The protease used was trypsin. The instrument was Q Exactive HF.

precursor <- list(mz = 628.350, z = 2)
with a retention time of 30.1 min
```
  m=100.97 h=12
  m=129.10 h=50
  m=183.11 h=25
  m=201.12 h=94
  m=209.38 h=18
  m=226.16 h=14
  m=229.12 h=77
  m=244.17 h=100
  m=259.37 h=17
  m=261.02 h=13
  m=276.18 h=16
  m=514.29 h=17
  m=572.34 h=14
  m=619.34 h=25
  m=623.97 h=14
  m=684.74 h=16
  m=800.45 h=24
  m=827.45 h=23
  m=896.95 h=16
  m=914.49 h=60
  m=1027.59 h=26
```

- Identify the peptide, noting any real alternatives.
    EVINEVEKAPK - 0.99

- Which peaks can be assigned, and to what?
  129.10,y1-18
201.12,a2
226.16,y2-18
229.12,b2
244.17,y2
514.29,y9^2+
572.34,y5
619.34,precursor-18^2+
800.45,y7
914.49,y8
1027.59,y9

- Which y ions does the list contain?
  y2, y5, y7, y8 and y9.

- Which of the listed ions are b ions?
  b2.

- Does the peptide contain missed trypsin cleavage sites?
  1 (after K8).